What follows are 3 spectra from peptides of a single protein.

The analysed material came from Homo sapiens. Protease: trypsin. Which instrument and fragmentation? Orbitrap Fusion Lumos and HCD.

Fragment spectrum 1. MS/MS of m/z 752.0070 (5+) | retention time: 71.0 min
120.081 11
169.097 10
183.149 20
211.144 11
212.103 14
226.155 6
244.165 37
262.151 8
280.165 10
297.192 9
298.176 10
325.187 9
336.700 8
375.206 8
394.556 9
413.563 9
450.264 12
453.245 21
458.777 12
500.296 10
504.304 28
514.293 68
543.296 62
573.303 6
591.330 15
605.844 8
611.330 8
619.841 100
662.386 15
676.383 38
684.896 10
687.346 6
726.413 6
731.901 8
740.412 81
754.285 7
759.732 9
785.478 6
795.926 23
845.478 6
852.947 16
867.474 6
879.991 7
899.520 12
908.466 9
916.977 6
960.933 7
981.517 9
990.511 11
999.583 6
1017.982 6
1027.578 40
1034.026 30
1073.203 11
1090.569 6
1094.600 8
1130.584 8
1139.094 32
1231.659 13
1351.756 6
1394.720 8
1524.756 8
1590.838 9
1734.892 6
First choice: RPLHPALNQPGGLQPLSFQNPVYHLNNPIPAMPK (prob. 0.99)
Identified fragments:
619.841 b12(2+)
740.412 b14(2+)
514.293 b9(2+)
543.296 y5
1027.578 b9
676.383 b13(2+)
244.165 y2
1139.094 y20(2+)
1034.026 y18(2+)
504.304 b4
795.926 y14(2+)
453.245 internal LNQP
183.149 internal PL-28
852.947 y15(2+)
591.330 b11(2+)
212.103 internal NP
1231.659 y11
450.264 b8(2+)
899.520 b8
211.144 internal PL
990.511 y17(2+)
120.081 immonium F
298.176 internal PLS
280.165 internal PLS-18
169.097 internal PA
981.517 y9
413.563 b12(3+)
394.556 b11(3+)
759.732 y20(3+)
325.187 internal NPI
908.466 y16-17(2+)
1590.838 y14
375.206 y3
1394.720 y12
1130.584 y31(3+)
611.330 b12-17(2+)
1094.600 y10
336.700 b6(2+)
731.901 b14-17(2+)
879.991 b17-18(2+)
687.346 internal PLSFQN
1351.756 b13
785.478 b7
226.155 y2-18
845.478 b16(2+)
867.474 y8
999.583 a9
573.303 internal PLSFQ
1090.569 y19(2+)
916.977 y16(2+)

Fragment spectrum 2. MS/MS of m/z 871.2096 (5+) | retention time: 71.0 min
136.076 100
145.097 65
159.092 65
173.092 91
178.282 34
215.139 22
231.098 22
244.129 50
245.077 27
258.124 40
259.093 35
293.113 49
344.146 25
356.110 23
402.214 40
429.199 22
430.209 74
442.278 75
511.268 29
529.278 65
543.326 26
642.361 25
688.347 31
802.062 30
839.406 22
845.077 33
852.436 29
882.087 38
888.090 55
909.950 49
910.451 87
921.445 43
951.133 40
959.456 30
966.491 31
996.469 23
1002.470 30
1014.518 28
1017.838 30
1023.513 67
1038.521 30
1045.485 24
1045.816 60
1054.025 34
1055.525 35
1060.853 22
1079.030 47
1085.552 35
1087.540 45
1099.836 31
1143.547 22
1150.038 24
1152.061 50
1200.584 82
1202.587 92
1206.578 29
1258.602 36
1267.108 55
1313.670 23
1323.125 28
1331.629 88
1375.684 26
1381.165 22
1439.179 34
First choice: TAAWVLNNGQYEEDVEETEQNLDEAKHAEKYEQEITK (prob. 0.99)
Identified fragments:
136.076 immonium Y
1202.587 y20(2+)
173.092 b2
1331.629 y22(2+)
910.451 y7
1200.584 b11-18
430.209 b4
1023.513 y17(2+)
529.278 b5
145.097 a2
159.092 immonium W
1045.816 y26(3+) 13C
888.090 y22(3+)
1267.108 y21(2+)
244.129 b3
1152.061 y19(2+)
293.113 internal YE
909.950 y15(2+)
1079.030 y18-17(2+)
1087.540 y18(2+)
258.124 internal AW
402.214 a4
1258.602 y21-17(2+)
1055.525 b10
259.093 internal EE
845.077 y21(3+)
688.347 y11(2+)
966.491 y16(2+)
1099.836 y27(3+)
1002.470 y25(3+)
959.456 y24(3+)
802.062 y20(3+)
852.436 y14(2+)
511.268 b5-18
1323.125 y22-17(2+)
245.077 internal ED
1375.684 y11
642.361 b6
344.146 internal EDV
1045.485 y26(3+)
1381.165 y23(2+)
1143.547 y19-17(2+)
429.199 internal LDEA
215.139 internal IT
231.098 internal ET

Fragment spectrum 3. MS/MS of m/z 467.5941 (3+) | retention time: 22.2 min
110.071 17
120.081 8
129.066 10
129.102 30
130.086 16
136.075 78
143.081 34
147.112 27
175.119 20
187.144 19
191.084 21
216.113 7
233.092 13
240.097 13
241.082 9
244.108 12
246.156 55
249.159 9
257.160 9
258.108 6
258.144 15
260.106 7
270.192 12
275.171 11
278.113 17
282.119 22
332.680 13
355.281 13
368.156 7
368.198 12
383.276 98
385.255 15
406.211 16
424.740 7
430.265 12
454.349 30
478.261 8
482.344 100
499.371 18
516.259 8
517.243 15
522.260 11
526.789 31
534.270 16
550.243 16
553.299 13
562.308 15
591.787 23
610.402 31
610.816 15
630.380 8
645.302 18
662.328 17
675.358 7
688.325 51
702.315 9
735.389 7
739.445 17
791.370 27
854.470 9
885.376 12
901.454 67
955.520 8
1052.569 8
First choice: RLLVQEQQMQK (prob. 0.99)
Identified fragments:
482.344 b4
383.276 b3
610.402 b5
129.102 y1-18
454.349 a4
791.370 y6
147.112 y1
645.302 y5-17
662.328 y5
739.445 b6
406.211 y3
130.086 y1-17
534.270 y4
258.144 y2-17
517.243 y4-17
355.281 a3
270.192 b2
275.171 y2
257.160 y2-18
516.259 y4-18

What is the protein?
Ras GTPase-activating protein nGAP (RASAL2, Q9UJF2).

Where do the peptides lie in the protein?
RPLHPALNQPGGLQPLSFQNPVYHLNNPIPAMPK (764-797), TAAWVLNNGQYEEDVEETEQNLDEAKHAEKYEQEITK (959-995), RLLVQEQQMQK (1013-1023).

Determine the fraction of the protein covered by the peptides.
The sequence coverage is 82 of 1139 residues, equal to 7%.